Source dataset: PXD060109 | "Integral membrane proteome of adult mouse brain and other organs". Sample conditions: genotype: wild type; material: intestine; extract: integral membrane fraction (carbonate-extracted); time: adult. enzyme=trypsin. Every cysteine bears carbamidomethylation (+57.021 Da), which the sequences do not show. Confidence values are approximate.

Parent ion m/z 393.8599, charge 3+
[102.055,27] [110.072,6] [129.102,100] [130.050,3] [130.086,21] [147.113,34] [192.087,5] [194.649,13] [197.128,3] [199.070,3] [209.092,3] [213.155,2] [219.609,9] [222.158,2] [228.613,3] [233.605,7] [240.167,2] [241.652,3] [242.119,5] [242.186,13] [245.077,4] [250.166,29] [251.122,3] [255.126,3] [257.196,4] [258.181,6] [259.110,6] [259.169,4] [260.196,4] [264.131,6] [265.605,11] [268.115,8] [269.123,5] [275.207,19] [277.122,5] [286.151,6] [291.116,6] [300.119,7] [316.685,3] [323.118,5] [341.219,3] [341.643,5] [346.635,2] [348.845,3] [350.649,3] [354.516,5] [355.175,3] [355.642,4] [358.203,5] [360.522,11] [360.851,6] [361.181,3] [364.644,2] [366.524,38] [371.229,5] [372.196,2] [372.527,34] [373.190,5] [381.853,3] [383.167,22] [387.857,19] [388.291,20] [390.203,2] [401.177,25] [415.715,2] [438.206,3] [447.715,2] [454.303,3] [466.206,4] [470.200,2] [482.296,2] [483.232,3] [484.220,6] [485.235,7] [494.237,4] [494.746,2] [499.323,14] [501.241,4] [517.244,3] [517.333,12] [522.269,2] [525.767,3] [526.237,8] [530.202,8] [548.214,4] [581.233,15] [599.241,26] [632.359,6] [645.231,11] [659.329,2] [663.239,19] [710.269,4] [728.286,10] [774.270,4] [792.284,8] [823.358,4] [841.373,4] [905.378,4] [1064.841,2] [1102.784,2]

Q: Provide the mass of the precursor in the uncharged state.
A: That works out to 1178.558 Da: (m/z − 1.00728) × 3.

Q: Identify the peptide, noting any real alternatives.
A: ERDM[Oxidation]DELKK (99%)

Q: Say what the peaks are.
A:
a1 102.055
y1-H2O 129.102
y1-NH3 130.086
y1 147.113
b3-H2O(2+) 192.087
y3(2+) 194.649
int LK 242.186
int DE 245.077
y4-H2O(2+) 250.166
y2-H2O 257.196
y2-NH3 258.181
y4(2+) 259.169
b4-H2O(2+) 265.605
b2-NH3 269.123
y2 275.207
b2 286.151
y5(2+) 316.685
b5-H2O(2+) 323.118
y6-CH4SO(2+) 358.203
int ELK 371.229
prec-CH4SO(3+) 372.527
b3-H2O 383.167
prec-H2O(3+) 387.857
y3 388.291
y6(2+) 390.203
b3 401.177
y7-CH4SO(2+) 415.715
y7(2+) 447.715
y4-H2O 499.323
y4 517.333
y8(2+) 525.767
b4-H2O 530.202
b4 548.214
b5-CH4SO 599.241
y5 632.359
b5-H2O 645.231
b5 663.239
b6-CH4SO 728.286
b6-H2O 774.270
b6 792.284
b7-CH4SO 841.373
b7 905.378

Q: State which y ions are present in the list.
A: y1, y2, y3, y4, y5, y6, y7 and y8.

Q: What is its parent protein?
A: Sodium/potassium-transporting ATPase subunit alpha-1 (Atp1a1, Q8VDN2), residues 29 to 37.